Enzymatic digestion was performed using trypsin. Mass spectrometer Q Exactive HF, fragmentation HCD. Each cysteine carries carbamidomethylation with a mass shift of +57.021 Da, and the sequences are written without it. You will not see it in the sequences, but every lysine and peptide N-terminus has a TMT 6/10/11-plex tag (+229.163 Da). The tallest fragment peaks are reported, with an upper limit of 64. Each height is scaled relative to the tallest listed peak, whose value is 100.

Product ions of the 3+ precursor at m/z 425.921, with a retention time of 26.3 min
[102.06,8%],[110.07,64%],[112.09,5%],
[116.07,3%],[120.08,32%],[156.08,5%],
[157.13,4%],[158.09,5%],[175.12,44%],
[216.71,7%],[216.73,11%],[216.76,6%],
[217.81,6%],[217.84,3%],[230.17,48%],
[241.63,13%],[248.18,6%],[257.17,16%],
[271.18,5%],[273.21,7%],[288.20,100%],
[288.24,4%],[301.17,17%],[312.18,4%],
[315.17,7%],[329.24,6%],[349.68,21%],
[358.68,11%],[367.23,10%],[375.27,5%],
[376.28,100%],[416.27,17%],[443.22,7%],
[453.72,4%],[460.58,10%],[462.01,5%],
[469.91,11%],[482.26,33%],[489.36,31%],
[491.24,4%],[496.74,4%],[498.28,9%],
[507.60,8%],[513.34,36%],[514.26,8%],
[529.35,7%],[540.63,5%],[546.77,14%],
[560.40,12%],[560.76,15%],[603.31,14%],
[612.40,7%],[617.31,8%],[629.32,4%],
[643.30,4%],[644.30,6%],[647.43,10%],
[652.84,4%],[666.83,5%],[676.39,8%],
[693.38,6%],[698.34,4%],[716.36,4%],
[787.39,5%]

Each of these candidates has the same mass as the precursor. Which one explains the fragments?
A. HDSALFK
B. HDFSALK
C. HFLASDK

B; HDFSALK.

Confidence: almost certain
What each peak is: {"376.28": "y1", "110.07": "imm H", "230.17": "intact tag", "482.26": "b2", "120.08": "imm F", "489.36": "y2", "349.68": "b4-18(2+)", "241.63": "b2(2+)", "560.40": "y3", "358.68": "b4(2+)", "647.43": "y4", "367.23": "b1", "315.17": "b3(2+)", "787.39": "b5", "629.32": "b3", "698.34": "b4-18", "716.36": "b4"}
Probably co-isolated: VSITEAMHR/3 at m/z 424.90, with y1 175.12, y2 312.18, b2 416.27, y3 443.22, y4 514.26, b3 529.35, y5 643.30